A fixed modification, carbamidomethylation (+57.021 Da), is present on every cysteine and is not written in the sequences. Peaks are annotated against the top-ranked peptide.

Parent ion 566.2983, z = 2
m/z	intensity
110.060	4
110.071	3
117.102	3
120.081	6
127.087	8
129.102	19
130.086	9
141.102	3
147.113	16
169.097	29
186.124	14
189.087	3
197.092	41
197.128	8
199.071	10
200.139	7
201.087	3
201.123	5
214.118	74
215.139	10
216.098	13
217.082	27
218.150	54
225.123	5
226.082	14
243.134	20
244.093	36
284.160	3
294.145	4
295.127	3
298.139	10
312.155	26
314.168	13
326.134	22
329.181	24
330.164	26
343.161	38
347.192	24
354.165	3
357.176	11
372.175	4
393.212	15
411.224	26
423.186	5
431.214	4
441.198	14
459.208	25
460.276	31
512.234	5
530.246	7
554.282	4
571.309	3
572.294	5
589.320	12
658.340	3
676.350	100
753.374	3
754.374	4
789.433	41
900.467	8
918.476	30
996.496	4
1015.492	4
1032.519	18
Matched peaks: 147.11 = y1, 218.15 = y2, 347.19 = y3, 460.28 = y4, 589.32 = y5, 676.35 = y6, 789.43 = y7, 918.48 = y8, 1032.52 = y9, 214.12 = b2, 343.16 = b3, 129.10 = y1-H2O, 130.09 = y1-NH3, 200.14 = y2-H2O, 201.12 = y2-NH3, 329.18 = y3-H2O, 330.16 = y3-NH3, 571.31 = y5-H2O, 572.29 = y5-NH3, 658.34 = y6-H2O, 900.47 = y8-H2O, 1015.49 = y9-NH3, 197.09 = b2-NH3, 326.13 = b3-NH3, 186.12 = a2, 189.09 = internal SE-CO, 199.07 = internal SE-H2O, 201.09 = internal EA, 215.14 = internal EI-CO, 216.10 = internal NE-CO, 217.08 = internal SE, 225.12 = internal EI-H2O, 226.08 = internal NE-H2O, 243.13 = internal EI, 244.09 = internal NE, 314.17 = internal LEA, 354.17 = internal ELE-H2O, 357.18 = internal NEI, 372.18 = internal ELE, 459.21 = internal EISE
Possible sequences:
#1 VNEISELEAK | 99%
PTMs: none; Formula: C48H82N12O19; Calculated mass: 1130.5819 Da; Precursor error: +0.1 ppm; Share of listed intensity explained: 81%; Backbone bonds with an ion: 9 of 9; Protein match: Prefoldin subunit 4 (LOC126910662, A0A2H1VXB2); Organism: Spodoptera frugiperda; Measured neutral mass: 1130.582 Da

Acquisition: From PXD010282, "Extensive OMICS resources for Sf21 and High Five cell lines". Organisms in this study: Spodoptera frugiperda and Trichoplusia ni. Conditions of this sample: strain: Sf21; material: cells; extract: tryptic peptides, high pH reversed-phase prefractionated; method: MaxQuant Andromeda peak list, HCD FTMS. Digested with trypsin. Charge deconvolution was applied to those fragments whose charge was readable.